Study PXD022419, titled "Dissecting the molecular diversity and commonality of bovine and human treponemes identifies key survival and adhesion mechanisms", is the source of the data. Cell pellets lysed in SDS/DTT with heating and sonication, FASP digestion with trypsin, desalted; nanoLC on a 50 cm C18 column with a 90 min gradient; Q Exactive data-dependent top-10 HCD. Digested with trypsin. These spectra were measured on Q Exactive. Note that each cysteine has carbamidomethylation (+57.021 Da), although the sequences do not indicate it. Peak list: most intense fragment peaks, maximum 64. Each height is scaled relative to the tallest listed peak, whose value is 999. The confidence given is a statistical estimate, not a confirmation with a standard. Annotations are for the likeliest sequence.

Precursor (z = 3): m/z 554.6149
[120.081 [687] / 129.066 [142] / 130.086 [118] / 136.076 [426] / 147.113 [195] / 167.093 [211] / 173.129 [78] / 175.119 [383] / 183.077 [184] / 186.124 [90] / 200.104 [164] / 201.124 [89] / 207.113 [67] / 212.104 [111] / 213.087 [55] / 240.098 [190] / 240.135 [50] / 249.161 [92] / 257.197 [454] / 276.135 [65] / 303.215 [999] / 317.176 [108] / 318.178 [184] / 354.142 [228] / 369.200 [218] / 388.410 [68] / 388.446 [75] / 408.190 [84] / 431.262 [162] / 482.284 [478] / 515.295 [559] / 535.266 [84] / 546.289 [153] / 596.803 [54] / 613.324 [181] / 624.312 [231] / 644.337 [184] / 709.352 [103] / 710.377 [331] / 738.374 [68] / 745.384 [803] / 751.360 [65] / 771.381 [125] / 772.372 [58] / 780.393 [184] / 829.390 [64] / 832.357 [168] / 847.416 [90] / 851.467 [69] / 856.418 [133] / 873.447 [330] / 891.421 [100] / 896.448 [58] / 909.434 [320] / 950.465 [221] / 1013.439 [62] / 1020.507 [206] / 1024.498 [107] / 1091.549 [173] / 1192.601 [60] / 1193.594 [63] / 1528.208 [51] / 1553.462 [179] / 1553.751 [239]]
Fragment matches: y1 +R (175.119), y2 +K (303.215), y4 +PD (515.295), y5 +E (644.337), y6 +T (745.384), y7 +Q (873.447), y8 +F (1020.507), y9 +A (1091.549), y10 +T (1192.601), y10++ (596.803), y7-NH3 (856.418), b2-NH3 (240.098), b3-NH3 (354.142), b6-H2O (624.312), b7-H2O (771.381), int(VT-CO) (173.129), int(VT) (201.124), int(PD) (213.087), int(FQ) (276.135), imm F (120.081), y10 iso1 (1193.594)
Candidate peptides:
1) QQNVTAFQTEPDKR, near certain
Intensity explained: 46%; Cleavages seen: 9 of 13; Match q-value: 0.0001; Residues whose order the peaks leave open: Q1-V4, P11-D12
Probable co-eluting peptide: AQEAYDIGNK (2+), giving y1 (147.113), b2 (200.104), y3 (318.178), y4 (431.262), y5 (546.289), y6 (709.352), y7 (780.393), y8 (909.434)